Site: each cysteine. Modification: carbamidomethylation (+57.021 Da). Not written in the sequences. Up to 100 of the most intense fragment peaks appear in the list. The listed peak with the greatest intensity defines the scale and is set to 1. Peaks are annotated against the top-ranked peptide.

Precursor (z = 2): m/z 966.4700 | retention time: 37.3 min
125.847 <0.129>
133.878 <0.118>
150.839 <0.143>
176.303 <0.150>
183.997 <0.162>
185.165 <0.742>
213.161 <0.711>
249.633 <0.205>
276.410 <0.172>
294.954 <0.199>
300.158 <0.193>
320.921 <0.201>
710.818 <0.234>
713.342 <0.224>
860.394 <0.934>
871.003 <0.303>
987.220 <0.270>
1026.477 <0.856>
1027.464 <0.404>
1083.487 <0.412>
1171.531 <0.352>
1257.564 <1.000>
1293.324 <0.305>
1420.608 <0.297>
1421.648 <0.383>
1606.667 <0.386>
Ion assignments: {"1257.564": "y11", "860.394": "y15²⁺", "1026.477": "y8", "185.165": "a2", "213.161": "b2", "1083.487": "y9", "1606.667": "y14", "1420.608": "y12", "710.818": "y12²⁺", "713.342": "y5", "300.158": "int IGQ(+0.98)"}
Plausible peptides:
#1 IVIGQ(+0.98)YSSGPSETNHWR	90%
Modified residues: deamidation on Q5 | Calculated monoisotopic mass: 1930.9173 Da | Matched intensity: 63% | Cleavages seen: 7 of 16 | Source protein: Synaptotagmin-17 (SYT17, Q9BSW7) | Organism: Homo sapiens | Neutral mass: 1930.925 Da | Order not shown by the fragments: I1-V2, G4-Q5, P10-E12, T13-R17

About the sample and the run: The sample comes from Homo sapiens. Digestion protease: trypsin. The peptide ions were fragmented by HCD.